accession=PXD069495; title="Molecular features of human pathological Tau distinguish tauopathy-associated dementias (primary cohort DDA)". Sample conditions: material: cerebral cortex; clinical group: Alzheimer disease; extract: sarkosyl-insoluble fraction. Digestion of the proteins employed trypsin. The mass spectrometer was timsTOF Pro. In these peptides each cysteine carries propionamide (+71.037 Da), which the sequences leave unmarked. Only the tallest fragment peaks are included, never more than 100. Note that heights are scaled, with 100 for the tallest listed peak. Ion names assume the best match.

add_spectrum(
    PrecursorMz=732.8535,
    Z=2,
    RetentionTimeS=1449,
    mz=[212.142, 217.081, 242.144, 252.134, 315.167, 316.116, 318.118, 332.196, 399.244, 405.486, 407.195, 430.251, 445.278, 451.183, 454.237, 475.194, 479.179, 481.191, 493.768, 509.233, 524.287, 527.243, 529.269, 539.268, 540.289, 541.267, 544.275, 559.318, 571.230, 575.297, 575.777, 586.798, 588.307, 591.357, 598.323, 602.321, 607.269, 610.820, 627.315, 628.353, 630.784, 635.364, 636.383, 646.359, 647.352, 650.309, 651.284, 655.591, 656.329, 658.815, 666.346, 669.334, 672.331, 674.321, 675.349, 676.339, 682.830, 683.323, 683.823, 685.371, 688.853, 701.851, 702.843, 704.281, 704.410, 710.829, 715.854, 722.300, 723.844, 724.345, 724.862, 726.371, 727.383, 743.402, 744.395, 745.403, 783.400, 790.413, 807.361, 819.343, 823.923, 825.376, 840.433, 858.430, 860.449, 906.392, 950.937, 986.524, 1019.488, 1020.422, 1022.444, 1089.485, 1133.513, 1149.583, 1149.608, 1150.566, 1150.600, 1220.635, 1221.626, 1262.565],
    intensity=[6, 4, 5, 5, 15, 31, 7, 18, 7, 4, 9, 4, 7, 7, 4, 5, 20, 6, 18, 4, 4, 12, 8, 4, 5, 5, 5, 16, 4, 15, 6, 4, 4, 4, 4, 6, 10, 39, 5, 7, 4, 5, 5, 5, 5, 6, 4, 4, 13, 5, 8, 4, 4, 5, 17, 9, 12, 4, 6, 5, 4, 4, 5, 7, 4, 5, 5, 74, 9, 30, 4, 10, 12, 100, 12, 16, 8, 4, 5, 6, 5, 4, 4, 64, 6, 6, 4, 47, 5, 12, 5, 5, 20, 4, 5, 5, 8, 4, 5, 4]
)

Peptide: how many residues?
13 amino acid residues.

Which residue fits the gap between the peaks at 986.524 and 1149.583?
The gap is 163.059, which matches tyrosine (Y), residue mass 163.063.

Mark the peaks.
332.196 [y3 +QGK] | 445.278 [y4 +L] | 559.318 [y5 +N] | 646.359 [y6 +S] | 743.402 [y7 +P] | 858.430 [y8 +D] | 986.524 [y9 +K] | 493.768 [y9 2+] | 1149.583 [y10 +Y] | 575.297 [y10 2+] | 1220.635 [y11 +A] | 610.820 [y11 2+] | 675.349 [y12 2+ +E] | 316.116 [b3 +DEA] | 479.179 [b4 +Y] | 607.269 [b5 +K] | 722.300 [b6 +D] | 819.343 [b7 +P] | 906.392 [b8 +S] | 1020.422 [b9 +N] | 1133.513 [b10 +L] | 315.167 [y3-NH3] | 628.353 [y6-H2O] | 726.371 [y7-NH3] | 840.433 [y8-H2O] | 666.346 [y12-H2O 2+] | 704.281 [b6-H2O] | 651.284 [b12-NH3 2+] | 217.081 [a2] | 451.183 [a4] | 723.844 [precursor-H2O 2+] | 724.345 [precursor-NH3 2+] | 407.195 [int. YKD]

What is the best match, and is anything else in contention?
DEAYKDPSNLQGK (99%)

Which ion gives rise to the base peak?
Peak m/z 743.402 -> y7: the last 7 residues (PSNLQGK), charge 1+.

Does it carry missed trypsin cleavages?
Missed cleavages: 1; C-terminal to K5.